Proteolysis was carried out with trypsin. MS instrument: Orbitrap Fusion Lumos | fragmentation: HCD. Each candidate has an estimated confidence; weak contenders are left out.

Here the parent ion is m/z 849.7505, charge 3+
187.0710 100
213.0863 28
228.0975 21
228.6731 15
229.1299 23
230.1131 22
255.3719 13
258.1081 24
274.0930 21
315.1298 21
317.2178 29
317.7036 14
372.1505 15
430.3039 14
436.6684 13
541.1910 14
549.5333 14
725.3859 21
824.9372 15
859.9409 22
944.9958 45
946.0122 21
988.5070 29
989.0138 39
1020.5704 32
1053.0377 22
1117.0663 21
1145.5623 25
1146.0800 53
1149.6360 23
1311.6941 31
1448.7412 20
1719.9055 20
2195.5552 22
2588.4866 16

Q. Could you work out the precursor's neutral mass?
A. Neutral mass = 3 × (m/z − 1.00728) = 2546.230 Da.

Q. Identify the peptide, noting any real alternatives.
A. DAAGGAESGLAAQHYQSFVEQLGIK, confident, 99%

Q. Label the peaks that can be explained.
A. {"187.0710": "b2+", "230.1131": "a3+", "258.1081": "b3+", "315.1298": "b4+", "317.2178": "y3+", "372.1505": "b5+", "430.3039": "y4+", "859.9409": "y15++", "944.9958": "y17++", "988.5070": "y18++", "989.0138": "y18++ iso1", "1020.5704": "y9+", "1053.0377": "y19++", "1117.0663": "y21++", "1145.5623": "y22++", "1311.6941": "y11+", "1448.7412": "y12+"}